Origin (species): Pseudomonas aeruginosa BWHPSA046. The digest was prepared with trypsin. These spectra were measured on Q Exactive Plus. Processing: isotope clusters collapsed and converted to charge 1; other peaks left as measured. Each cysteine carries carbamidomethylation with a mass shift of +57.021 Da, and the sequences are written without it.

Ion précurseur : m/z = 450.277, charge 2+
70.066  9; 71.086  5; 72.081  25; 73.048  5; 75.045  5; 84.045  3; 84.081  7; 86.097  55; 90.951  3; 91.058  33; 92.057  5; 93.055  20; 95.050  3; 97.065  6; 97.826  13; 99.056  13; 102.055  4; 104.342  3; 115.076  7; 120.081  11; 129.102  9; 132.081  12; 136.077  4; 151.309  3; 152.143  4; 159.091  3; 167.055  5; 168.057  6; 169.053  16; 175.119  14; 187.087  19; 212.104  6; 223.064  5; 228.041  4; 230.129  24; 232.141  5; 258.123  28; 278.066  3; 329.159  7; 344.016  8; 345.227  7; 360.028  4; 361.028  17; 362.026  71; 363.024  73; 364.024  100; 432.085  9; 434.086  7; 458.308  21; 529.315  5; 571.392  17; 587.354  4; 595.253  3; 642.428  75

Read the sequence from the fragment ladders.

The precursor has m/z 450.277 and charge 2+, which gives a neutral mass of 898.539 Da.

In the y series, reading runs from the C-terminus and begins at water plus a proton (19.018):
y1 175.119: +156.101 = R
y2 232.141: +57.022 = G
y3 345.227: +113.086 = L/I
y4 458.308: +113.081 = L/I
y5 571.392: +113.084 = L/I
y6 642.428: +71.036 = A
Beyond the last y ion, up to the whole peptide (MH+): 257.12 = possibly A + W, or E + K, or E + Q (order not shown)

b ions, from the N-terminus, starting at a proton (1.007):
b2 258.123: +257.116 = possibly A + W, or E + Q (order not shown)
b3 329.159: +71.036 = A

That gives (257.116 Da)ALLLGR; these steps do not settle the rest. Leu and Ile weigh the same, so both are written L.

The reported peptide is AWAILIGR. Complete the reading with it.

257.116 = AW (calculated 257.116)
Calculated mass 898.539 Da; observed 898.539 Da.

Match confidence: confident
Fragment matches: {"immonium L/I": 86.10, "immonium W": 159.09, "y1": 175.12, "a2": 230.13, "y2": 232.14, "b2": 258.12, "b3": 329.16, "y3": 345.23, "y4": 458.31, "y5": 571.39, "y6": 642.43}